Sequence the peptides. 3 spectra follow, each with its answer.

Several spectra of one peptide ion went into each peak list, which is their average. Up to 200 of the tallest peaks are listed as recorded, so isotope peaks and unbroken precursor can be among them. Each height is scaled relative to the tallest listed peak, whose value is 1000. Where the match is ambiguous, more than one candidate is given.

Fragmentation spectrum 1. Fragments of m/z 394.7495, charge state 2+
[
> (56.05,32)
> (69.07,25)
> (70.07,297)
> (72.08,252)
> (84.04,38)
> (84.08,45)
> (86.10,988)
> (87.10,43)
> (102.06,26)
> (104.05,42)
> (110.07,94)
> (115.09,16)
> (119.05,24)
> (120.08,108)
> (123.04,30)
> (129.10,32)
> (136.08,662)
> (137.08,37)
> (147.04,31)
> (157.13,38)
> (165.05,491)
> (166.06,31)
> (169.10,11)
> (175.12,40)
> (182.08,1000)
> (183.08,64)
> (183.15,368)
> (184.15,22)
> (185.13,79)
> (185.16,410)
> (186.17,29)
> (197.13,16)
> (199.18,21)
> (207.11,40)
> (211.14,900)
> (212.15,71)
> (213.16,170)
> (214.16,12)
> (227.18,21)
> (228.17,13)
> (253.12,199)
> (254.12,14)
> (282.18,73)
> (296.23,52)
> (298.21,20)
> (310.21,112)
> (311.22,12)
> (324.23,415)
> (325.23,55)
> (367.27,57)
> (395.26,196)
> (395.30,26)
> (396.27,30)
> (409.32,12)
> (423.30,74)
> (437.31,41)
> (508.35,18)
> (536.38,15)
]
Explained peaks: 70.07 (imm P), 72.08 (imm V), 86.10 (imm L/I), 87.10 (imm L/I M+1), 136.08 (imm Y), 137.08 (imm Y M+1), 157.13 (int. IA-CO), 182.08 (y1), 183.08 (y1 M+1), 183.15 (int. PL-CO), 184.15 (int. PL-CO M+1), 185.13 (int. IA), 185.16 (a2), 186.17 (a2 M+1), 197.13 (int. VP), 199.18 (int. LI-CO), 211.14 (int. PL), 212.15 (int. PL M+1), 213.16 (b2), 214.16 (b2 M+1), 227.18 (int. LI), 253.12 (y2), 254.12 (y2 M+1), 298.21 (int. LIA), 310.21 (b3), 311.22 (b3 M+1), 324.23 (int. PLI), 325.23 (int. PLI M+1), 395.26 (int. PLIA), 395.30 (a4), 396.27 (int. PLIA M+1), 423.30 (b4), 536.38 (b5)
Candidates, best first:
  IVPLIAY 0.99
Molecular formula: C40H65N7O9
Backbone bonds with an ion: 5 of 6

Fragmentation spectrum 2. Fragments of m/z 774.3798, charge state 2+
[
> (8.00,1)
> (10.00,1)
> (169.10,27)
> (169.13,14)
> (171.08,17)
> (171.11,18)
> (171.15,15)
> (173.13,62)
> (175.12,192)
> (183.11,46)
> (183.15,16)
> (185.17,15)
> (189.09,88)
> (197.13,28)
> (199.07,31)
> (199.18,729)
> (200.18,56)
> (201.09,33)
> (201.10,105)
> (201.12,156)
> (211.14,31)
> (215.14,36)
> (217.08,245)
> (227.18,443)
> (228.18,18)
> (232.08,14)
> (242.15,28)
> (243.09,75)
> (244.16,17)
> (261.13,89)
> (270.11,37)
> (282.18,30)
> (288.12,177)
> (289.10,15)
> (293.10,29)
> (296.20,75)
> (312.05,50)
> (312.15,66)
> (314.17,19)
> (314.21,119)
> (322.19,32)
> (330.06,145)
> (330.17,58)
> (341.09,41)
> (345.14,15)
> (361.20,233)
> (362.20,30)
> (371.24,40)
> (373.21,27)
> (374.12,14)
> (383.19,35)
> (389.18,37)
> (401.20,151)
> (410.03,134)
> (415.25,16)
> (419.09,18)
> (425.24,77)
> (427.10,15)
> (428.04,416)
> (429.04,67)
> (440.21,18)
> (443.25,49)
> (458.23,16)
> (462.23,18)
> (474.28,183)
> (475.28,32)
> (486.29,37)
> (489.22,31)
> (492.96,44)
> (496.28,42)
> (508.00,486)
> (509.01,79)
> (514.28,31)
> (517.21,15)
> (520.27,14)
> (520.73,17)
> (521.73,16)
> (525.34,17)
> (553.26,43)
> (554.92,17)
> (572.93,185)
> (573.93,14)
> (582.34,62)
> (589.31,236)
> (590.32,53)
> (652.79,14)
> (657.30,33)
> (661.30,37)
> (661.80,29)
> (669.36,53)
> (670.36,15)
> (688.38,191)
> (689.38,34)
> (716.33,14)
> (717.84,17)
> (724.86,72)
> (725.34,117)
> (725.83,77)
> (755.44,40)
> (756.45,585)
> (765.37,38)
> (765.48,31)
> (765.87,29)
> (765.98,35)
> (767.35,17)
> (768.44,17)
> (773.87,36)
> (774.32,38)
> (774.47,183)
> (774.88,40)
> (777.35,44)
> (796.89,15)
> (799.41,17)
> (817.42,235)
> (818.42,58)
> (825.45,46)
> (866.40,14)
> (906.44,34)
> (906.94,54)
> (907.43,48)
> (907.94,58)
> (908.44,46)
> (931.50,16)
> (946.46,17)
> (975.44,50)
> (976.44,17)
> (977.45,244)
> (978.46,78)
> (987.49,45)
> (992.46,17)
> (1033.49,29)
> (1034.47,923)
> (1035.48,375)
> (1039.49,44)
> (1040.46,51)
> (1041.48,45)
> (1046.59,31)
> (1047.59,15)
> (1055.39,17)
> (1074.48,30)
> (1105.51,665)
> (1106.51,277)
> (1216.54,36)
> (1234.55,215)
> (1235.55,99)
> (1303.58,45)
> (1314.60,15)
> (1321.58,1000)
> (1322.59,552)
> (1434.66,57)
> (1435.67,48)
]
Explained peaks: 173.13 (int. LS-CO), 175.12 (y1), 183.11 (int. LS-H2O), 189.09 (int. SE-CO), 199.07 (int. SE-H2O), 199.18 (a2), 200.18 (a2 M+1), 201.09 (int. EA), 201.12 (int. LS), 217.08 (int. SE), 227.18 (b2), 228.18 (b2 M+1), 270.11 (int. SEA-H2O), 288.12 (int. SEA), 289.10 (int. AGC[Carbamidomethyl]), 296.20 (b3-H2O), 312.15 (int. LSE-H2O), 314.21 (b3), 330.17 (int. LSE), 345.14 (int. SEAG), 361.20 (y2), 362.20 (y2 M+1), 401.20 (int. LSEA), 415.25 (a4), 425.24 (b4-H2O), 443.25 (b4), 474.28 (y3), 475.28 (y3 M+1), 486.29 (a5), 489.22 (y7²⁺), 496.28 (b5-H2O), 514.28 (b5), 553.26 (y9²⁺), 589.31 (y4), 590.32 (y4 M+1), 652.79 (y11-NH3²⁺), 661.30 (y11²⁺), 661.80 (y11²⁺ M+1), 688.38 (y5), 689.38 (y5 M+1), 717.84 (y12²⁺), 765.37 (parent-H2O²⁺), 765.87 (parent-H2O²⁺ M+1), 799.41 (y6-H2O), 817.42 (y6), 818.42 (y6 M+1), 977.45 (y7), 978.46 (y7 M+1), 1034.47 (y8), 1035.48 (y8 M+1), 1074.48 (b10), 1105.51 (y9), 1106.51 (y9 M+1), 1216.54 (y10-H2O), 1234.55 (y10), 1235.55 (y10 M+1), 1303.58 (y11-H2O), 1321.58 (y11), 1322.59 (y11 M+1), 1434.66 (y12), 1435.67 (y12 M+1)
Candidates, best first:
  ILSEAGC[Carbamidomethyl]EVDIWR 0.99
Molecular formula: C67H106N18O22S
Backbone bonds with an ion: 12 of 12

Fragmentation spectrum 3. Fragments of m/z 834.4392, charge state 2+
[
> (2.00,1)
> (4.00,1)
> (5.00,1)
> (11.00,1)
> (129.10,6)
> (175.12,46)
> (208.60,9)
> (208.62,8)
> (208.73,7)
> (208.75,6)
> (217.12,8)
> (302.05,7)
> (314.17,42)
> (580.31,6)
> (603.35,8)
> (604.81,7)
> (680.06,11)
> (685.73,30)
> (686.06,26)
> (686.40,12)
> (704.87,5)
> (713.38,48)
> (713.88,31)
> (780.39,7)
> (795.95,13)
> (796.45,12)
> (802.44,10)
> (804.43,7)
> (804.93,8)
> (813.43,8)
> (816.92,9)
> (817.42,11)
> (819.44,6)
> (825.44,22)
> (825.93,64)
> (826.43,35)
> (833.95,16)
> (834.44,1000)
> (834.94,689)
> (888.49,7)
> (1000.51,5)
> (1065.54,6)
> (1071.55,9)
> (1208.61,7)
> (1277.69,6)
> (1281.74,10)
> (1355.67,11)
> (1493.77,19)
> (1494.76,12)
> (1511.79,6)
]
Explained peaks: 175.12 (y1), 580.31 (b5), 603.35 (y5), 604.81 (y10-NH3²⁺), 704.87 (y12-NH3²⁺), 713.38 (y12²⁺), 713.88 (y12²⁺ M+1), 780.39 (b7), 825.44 (parent-H2O²⁺), 825.93 (parent-NH3²⁺), 826.43 (parent-NH3²⁺ M+1), 834.44 (parent²⁺), 834.94 (parent²⁺ M+1), 888.49 (y7), 1000.51 (y8-NH3), 1065.54 (b9), 1071.55 (y9-NH3), 1208.61 (y10-NH3), 1277.69 (b11), 1493.77 (b13), 1494.76 (b13 M+1)
Candidates, best first:
  IESLHAEREVLSER 0.90
Molecular formula: C70H118N22O25
Backbone bonds with an ion: 6 of 13

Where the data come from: Taxon: Escherichia coli. Frag. method: HCD.